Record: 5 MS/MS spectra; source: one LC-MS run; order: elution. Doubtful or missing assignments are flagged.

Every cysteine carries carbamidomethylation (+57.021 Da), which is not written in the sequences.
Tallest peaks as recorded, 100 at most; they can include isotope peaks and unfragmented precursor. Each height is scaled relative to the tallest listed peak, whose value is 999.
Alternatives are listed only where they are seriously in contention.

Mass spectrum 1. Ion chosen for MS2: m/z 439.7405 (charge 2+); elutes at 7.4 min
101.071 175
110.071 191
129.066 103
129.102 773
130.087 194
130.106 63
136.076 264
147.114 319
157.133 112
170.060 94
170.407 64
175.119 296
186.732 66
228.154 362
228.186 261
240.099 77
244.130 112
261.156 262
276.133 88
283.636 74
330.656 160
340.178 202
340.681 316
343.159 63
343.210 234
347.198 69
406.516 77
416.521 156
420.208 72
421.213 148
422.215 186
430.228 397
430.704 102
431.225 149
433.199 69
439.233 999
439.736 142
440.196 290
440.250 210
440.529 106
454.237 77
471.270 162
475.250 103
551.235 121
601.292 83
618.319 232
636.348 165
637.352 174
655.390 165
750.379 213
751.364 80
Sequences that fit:
1. KFQVDNK: 65%
Matched peaks:
- 129.102: y1-18
- 147.114: y1
- 261.156: y2
- 618.319: b5
- 750.379: y6
- 130.087: y1-17
- 101.071: Imm-Q
- 431.225: p-17^2
- 244.130: y2-17
- 475.250: y4
- 601.292: b5-17
- 130.106: y1-18 isotope
- 343.159: internal QVD

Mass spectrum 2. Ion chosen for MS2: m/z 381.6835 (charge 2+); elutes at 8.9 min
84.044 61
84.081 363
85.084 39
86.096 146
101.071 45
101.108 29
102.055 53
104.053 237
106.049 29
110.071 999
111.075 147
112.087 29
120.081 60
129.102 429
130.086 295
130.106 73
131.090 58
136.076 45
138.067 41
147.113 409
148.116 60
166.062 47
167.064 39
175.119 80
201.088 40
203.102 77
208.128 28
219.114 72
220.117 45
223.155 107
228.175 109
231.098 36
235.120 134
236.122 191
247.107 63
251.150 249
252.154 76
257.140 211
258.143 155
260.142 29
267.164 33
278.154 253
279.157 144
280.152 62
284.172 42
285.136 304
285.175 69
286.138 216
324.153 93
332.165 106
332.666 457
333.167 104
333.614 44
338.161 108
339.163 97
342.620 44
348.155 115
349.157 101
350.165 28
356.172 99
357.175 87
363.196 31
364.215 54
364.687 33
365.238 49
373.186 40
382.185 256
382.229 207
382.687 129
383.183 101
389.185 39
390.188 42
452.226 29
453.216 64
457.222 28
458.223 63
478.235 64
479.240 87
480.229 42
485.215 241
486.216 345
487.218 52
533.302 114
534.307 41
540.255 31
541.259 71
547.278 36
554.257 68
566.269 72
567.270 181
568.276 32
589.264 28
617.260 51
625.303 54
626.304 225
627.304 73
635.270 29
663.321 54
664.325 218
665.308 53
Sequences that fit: not identified

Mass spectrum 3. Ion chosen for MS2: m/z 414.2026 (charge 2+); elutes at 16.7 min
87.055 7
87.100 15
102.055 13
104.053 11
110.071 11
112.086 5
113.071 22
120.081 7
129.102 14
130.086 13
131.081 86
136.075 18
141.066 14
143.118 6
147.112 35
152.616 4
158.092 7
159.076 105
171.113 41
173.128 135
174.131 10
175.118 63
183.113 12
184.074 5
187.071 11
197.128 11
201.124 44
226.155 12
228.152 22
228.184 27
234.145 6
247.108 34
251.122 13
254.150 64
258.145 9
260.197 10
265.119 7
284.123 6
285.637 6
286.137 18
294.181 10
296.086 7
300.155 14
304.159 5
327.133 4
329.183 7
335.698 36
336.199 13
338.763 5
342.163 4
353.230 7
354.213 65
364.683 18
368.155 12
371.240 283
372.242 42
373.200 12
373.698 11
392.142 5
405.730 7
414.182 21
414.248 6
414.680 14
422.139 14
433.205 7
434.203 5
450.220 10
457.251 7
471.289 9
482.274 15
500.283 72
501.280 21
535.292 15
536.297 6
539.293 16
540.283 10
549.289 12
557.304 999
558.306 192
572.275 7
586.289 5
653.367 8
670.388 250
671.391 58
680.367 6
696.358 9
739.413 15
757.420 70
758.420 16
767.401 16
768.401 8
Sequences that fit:
1. MFVSESK: 65%
Matched peaks:
- 147.112: y1
- 129.102: y1-18
- 102.055: Imm-E
- 130.086: y1-17
- 251.122: a2
- 549.289: y5
- 104.053: Imm-M
- 450.220: y4
- 696.358: y6
- 120.081: Imm-F
- 234.145: y2
Probable co-eluting peptide: ASIGEPVR [z=2] - b2 159.076, y1 175.118, b4 329.183, y3 371.240, y4 500.283, y5 557.304, y6 670.388, y7 757.420

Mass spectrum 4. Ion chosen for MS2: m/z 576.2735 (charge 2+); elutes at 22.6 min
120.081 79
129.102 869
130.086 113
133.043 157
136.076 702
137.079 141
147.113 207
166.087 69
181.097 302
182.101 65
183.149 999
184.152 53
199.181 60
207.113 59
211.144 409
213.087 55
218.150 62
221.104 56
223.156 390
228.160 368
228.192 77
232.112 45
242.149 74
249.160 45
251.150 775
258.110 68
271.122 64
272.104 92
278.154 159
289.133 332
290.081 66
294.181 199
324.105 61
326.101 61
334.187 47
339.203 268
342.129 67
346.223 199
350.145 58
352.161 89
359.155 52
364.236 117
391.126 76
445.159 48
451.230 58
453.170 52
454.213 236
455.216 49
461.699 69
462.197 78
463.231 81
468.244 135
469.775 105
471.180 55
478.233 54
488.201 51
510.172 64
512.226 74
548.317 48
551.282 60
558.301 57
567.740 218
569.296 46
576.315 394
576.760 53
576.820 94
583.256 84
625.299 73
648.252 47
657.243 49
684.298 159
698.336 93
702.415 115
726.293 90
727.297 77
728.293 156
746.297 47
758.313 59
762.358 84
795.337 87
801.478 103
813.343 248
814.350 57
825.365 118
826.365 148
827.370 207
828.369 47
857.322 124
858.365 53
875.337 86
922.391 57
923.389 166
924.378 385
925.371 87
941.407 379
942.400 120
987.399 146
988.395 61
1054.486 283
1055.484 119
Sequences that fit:
1. PLQETECKF: 90%
Calculated mass: 1150.5329 Da
Residues the ladder does not order: none
Matched peaks:
- 183.149: a2
- 211.144: b2
- 924.378: y7-17
- 941.407: y7
- 1054.486: y8
- 339.203: b3
- 813.343: y6
- 454.213: y3
- 294.181: y2
- 923.389: y7-18
- 684.298: y5
- 133.043: Imm-C(cam)
- 468.244: b4
- 1055.484: y8 isotope
- 698.336: b6
- 795.337: y6-18
- 583.256: y4
- 120.081: Imm-F
- 462.197: y7-18^2
- 391.126: internal TEC
- 166.087: y1
- 551.282: b5-18
- 814.350: y6 isotope
- 858.365: b7
- 184.152: a2 isotope
- 359.155: internal QET
- 488.201: internal QETE
- 455.216: y3 isotope
- 569.296: b5

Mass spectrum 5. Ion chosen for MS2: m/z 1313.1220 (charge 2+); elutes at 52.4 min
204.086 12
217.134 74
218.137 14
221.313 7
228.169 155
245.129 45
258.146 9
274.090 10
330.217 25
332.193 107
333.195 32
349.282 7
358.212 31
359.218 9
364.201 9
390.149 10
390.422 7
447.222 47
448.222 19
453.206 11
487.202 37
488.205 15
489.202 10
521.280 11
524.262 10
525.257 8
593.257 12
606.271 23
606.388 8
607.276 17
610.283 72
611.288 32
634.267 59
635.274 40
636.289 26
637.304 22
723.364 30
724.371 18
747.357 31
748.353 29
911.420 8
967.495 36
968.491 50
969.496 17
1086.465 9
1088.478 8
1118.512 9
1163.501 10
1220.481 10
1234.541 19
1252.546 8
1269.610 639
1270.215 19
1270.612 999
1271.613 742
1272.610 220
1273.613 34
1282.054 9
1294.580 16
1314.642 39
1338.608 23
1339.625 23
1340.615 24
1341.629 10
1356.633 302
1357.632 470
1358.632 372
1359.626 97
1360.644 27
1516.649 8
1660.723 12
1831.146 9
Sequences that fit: unassigned

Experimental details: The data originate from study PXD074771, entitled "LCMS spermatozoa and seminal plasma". Derived from Equus caballus. Experimental condition: material: seminal plasma. Cleavage enzyme: trypsin. The spectra come from Q Exactive HF, and fragmentation was by HCD.